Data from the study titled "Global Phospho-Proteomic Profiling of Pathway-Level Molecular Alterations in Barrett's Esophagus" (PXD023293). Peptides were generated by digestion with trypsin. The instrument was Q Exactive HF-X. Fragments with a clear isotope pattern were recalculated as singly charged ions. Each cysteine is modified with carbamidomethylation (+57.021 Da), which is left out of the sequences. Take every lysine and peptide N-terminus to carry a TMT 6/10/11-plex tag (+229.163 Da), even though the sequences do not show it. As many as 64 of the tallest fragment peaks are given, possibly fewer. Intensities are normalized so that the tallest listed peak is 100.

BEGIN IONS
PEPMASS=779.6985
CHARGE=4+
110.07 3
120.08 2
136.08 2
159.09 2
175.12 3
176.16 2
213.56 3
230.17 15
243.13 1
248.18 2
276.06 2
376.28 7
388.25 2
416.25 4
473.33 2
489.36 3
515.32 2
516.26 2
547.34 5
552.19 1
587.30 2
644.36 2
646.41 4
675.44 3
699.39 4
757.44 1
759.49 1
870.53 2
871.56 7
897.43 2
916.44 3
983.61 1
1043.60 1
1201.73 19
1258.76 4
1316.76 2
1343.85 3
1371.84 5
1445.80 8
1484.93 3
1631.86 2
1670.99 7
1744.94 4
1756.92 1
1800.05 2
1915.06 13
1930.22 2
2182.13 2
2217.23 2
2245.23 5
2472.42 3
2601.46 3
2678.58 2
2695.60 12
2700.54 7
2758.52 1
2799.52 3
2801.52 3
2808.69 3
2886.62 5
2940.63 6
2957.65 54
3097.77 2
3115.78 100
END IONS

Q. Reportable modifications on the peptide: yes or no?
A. Negative.

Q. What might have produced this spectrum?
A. WVESLKGILADEDSSRPVWLK (confidence 98%)

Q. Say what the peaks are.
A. 3115.78 (parent); 1201.73 (b6); 230.17 (cleaved tag); 1915.06 (b13); 1445.80 (y10); 2700.54 (y20); 871.56 (y5); 376.28 (y1); 1670.99 (b11); 1371.84 (b8); 2245.23 (b16); 416.25 (b1); 1258.76 (b7); 1744.94 (y13); 675.44 (y3); 1343.85 (a8); 1484.93 (b9); 2472.42 (y18); 2601.46 (y19); 489.36 (y2); 1631.86 (y12); 1316.76 (y9); 644.36 (b3); 515.32 (b2); 159.09 (immonium W); 1800.05 (b12); 2217.23 (a16); 388.25 (a1)

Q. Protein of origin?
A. Fatty acid synthase (FASN, P49327), residues 1424 to 1444.